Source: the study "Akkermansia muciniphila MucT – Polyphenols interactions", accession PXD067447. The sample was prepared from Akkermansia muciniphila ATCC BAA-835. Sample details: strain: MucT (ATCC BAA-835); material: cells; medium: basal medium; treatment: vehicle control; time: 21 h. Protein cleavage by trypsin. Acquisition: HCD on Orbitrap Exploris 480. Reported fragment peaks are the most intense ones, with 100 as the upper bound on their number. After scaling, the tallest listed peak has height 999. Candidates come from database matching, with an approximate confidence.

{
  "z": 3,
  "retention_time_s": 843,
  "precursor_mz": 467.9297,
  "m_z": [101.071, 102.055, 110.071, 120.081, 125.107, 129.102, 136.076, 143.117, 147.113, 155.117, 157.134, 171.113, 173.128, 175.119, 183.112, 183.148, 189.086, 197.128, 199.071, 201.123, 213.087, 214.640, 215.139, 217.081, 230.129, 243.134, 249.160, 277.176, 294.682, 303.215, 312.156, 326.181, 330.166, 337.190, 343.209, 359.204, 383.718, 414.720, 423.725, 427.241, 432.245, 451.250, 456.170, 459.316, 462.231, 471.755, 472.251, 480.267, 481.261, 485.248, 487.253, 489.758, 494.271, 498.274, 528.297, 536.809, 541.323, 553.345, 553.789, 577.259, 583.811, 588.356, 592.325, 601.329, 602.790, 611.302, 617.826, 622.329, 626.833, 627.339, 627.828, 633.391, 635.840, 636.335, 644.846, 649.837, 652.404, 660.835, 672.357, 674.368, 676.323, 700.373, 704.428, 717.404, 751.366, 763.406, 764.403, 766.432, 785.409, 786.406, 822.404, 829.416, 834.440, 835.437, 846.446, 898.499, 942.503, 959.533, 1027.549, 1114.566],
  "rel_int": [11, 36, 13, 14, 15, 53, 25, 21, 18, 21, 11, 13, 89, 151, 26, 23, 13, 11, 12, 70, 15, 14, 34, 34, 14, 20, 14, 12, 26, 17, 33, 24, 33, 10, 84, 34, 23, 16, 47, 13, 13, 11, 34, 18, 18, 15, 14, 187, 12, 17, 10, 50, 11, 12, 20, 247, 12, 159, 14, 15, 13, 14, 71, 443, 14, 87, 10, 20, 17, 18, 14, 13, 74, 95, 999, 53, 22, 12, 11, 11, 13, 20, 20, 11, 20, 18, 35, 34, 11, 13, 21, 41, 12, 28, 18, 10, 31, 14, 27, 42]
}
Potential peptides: {"LSEILEEERKR": "99%"}
Modifications: none | Calculated monoisotopic mass: 1400.7623 Da | Error: +3.5 ppm | Cleavages seen: 10 of 10 | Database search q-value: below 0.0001 | Protein: RNA polymerase sigma factor SigA (sigA, B2UM02) | Location: 132-142 | Order not shown by the fragments: none
Interpreted peaks:
Imm-E 102.06
a2 173.13
y1 175.12
b2-H2O 183.11
internal SE-CO 189.09
internal SE-H2O 199.07
b2 201.12
internal EI-CO 215.14
internal SE 217.08
internal EI 243.13
y4²⁺ 294.68
y2 303.22
b3-H2O 312.16
b3 330.17
y5²⁺ 359.20
y6-H2O²⁺ 414.72
y6²⁺ 423.73
y3 459.32
y7-NH3²⁺ 471.76
y7²⁺ 480.27
y8-NH3²⁺ 528.30
y8²⁺ 536.81
y4 588.36
y9-H2O²⁺ 592.33
y9²⁺ 601.33
y10-H2O²⁺ 635.84
y10-NH3²⁺ 636.34
y10²⁺ 644.85
y5-NH3 700.37
y5 717.40
y6-NH3 829.42
y6 846.45
y7-NH3 942.50
y7 959.53